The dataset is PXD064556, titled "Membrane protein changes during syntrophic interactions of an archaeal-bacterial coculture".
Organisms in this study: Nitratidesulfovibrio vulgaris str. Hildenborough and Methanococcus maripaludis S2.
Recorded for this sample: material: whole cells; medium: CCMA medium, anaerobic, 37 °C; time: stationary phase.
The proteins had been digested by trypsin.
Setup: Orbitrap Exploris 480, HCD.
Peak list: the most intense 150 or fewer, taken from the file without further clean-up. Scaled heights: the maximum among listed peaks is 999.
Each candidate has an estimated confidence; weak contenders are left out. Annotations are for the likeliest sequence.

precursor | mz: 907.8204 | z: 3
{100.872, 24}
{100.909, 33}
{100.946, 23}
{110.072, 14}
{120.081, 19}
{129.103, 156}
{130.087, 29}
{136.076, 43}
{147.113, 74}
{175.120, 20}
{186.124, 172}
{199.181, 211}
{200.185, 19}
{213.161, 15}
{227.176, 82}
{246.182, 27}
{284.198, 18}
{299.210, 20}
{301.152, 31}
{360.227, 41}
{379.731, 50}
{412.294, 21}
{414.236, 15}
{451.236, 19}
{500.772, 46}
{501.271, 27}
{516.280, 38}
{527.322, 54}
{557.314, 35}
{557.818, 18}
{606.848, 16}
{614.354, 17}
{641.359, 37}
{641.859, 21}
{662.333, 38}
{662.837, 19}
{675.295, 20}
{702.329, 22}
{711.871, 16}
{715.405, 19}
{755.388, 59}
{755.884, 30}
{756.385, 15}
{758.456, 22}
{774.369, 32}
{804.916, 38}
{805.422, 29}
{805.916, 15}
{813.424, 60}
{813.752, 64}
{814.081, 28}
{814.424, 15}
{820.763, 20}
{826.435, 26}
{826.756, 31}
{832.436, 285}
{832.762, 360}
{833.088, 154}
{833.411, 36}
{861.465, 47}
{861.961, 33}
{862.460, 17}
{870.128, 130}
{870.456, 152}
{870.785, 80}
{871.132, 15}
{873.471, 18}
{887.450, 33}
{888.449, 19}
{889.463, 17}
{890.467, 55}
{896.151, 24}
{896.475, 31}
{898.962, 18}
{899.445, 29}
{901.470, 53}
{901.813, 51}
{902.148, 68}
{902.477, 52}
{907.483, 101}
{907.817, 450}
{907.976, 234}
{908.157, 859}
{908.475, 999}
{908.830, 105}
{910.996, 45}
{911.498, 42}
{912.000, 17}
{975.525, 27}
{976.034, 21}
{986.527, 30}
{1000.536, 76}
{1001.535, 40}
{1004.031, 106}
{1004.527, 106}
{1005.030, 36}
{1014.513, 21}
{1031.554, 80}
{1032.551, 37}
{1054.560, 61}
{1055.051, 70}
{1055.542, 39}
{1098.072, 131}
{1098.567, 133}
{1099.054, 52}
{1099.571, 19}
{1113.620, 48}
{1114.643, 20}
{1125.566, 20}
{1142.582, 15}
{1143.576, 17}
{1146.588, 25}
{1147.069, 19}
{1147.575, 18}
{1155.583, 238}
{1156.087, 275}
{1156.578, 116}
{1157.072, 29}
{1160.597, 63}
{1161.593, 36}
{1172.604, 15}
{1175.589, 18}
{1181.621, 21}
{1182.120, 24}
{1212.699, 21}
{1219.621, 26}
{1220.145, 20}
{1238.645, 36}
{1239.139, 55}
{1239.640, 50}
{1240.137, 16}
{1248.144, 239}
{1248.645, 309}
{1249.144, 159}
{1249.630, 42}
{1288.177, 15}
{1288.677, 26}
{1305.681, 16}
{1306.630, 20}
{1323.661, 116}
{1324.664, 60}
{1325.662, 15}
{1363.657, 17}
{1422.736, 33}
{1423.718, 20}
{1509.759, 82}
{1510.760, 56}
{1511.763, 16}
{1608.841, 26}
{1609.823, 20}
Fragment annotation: 147.113 y1 +K, 246.182 y2 +V, 360.227 y3 +N, 758.456 y6 +RIE, 379.731 y6^2, 873.471 y7 +D, 1031.554 y9 +GT, 516.280 y9^2, 1160.597 y10 +E, 1323.661 y11 +Y, 662.333 y11^2, 1422.736 y12 +V, 711.871 y12^2, 1509.759 y13 +S, 755.388 y13^2, 1608.841 y14 +V, 804.916 y14^2, 861.465 y15^2 +L, 910.996 y16^2 +V, 975.525 y17^2 +E, 1004.031 y18^2 +G, 1054.560 y19^2 +T, 1098.072 y20^2 +S, 1155.583 y21^2 +D, 1219.621 y22^2 +K, 813.424 y22^3, 1248.144 y23^2 +G, 832.436 y23^3, 870.128 y24^3 +I, 227.176 b2 +II, 284.198 b3 +G, 412.294 b4 +K, 527.322 b5 +D, 614.354 b6 +S, 715.405 b7 +T, 901.470 b9 +GE, 451.236 b9^2, 1000.536 b10 +V, 500.772 b10^2, 1113.620 b11 +L, 557.314 b11^2, 1212.699 b12 +V, 606.848 b12^2, 1181.621 b22^2, 1238.645 b23^2 +N, 1288.177 b24^2 +V, 129.103 y1-H2O, 130.087 y1-NH3, 1014.513 y9-NH3, 1142.582 y10-H2O, 1143.576 y10-NH3, 1306.630 y11-NH3, 1146.588 y21-H2O^2, 1147.069 y21-NH3^2, 641.359 b13-H2O^2, 1172.604 b22-H2O^2, 199.181 a2, 907.817 p^3, 186.124 internal GK, 213.161 internal VL, 299.210 internal IGK, 301.152 internal GKD, 414.236 internal IGKD, 136.076 Imm-Y, 200.185 a2 isotope, 501.271 b10^2 isotope, 557.818 b11^2 isotope, 641.859 b13-H2O^2 isotope, 662.837 y11^2 isotope, 755.884 y13^2 isotope, 756.385 y13^2 2nd isotope, 805.422 y14^2 isotope, 813.752 y22^3 isotope, 814.081 y22^3 2nd isotope, 861.961 y15^2 isotope, 862.460 y15^2 2nd isotope, 870.456 y24^3 isotope, 870.785 y24^3 2nd isotope, 902.477 b9 isotope, 908.157 p^3 isotope, 911.498 y16^2 isotope, 912.000 y16^2 2nd isotope, 976.034 y17^2 isotope, 1001.535 b10 isotope, 1004.527 y18^2 isotope, 1005.030 y18^2 2nd isotope, 1032.551 y9 isotope, 1098.567 y20^2 isotope, 1147.575 y21-NH3^2 isotope, 1156.087 y21^2 isotope, 1161.593 y10 isotope, 1182.120 b22^2 isotope, 1239.139 b23^2 isotope, 1239.640 b23^2 2nd isotope, 1240.137 b23^2 3rd isotope, 1248.645 y23^2 isotope, 1249.144 y23^2 2nd isotope, 1288.677 b24^2 isotope, 1324.664 y11 isotope, 1325.662 y11 2nd isotope, 1510.760 y13 isotope, 1511.763 y13 2nd isotope
Assignment: IIGKDSTGEVLVSVYEGTDRIENVK
Confidence: secure, 99%
Competing matches: none
PTMs: none | Molecular formula: C118H197N31O42 | Calculated monoisotopic mass: 2720.4232 Da | Mass error: +5.9 ppm | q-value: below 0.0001 | From protein: S-layer protein outer domain-containing protein (MMP1493, Q6LX59) | Position in protein: 163-187 | Organism: Methanococcus maripaludis | Residues the ladder does not order: G17-T18, R20-E22